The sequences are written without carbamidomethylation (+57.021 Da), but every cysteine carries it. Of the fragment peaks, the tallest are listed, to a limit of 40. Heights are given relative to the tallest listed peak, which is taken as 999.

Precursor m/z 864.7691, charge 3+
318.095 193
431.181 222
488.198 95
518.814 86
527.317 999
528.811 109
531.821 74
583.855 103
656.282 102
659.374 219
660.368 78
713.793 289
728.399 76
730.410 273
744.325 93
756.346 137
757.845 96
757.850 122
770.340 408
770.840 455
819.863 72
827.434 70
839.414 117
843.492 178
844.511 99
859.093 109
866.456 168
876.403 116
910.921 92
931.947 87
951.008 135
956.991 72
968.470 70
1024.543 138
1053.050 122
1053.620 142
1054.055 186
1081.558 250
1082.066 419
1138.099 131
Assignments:
- 527.317: y9++
- 770.840: b14++ 13C
- 1082.066: y19++ 13C
- 770.340: b14++
- 713.793: b13++
- 730.410: y6
- 1081.558: y19++
- 431.181: b4
- 659.374: y5
- 318.095: b3
- 843.492: y7
- 1053.620: y9
- 1024.543: y17++
- 951.008: y16++
- 1138.099: y20++
- 1053.050: y18++
- 859.093: precursor-NH3+++
- 583.855: y10++
- 656.282: b12++
- 488.198: b5
- 931.947: b17++
- 518.814: y9-NH3++
Proposed peptide: DSDLGGFNSDRFDIPLLAEELLR, probability 99%
Formula: C114H178N30O39 | Monoisotopic mass: 2591.2867 Da | Error: -0.5 ppm | Share of listed intensity explained: 74% | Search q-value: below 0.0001 | Order taken from the database: D1-D3, N8-F12, P15-L16, E19-R23

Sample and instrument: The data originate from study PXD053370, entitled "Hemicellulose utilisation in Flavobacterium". Sample species: Flavobacterium sp. F52. Recorded for this sample: material: whole cells; medium: minimal A medium with glucose. Enzyme used for proteolysis: trypsin. Source instrument: Orbitrap Fusion.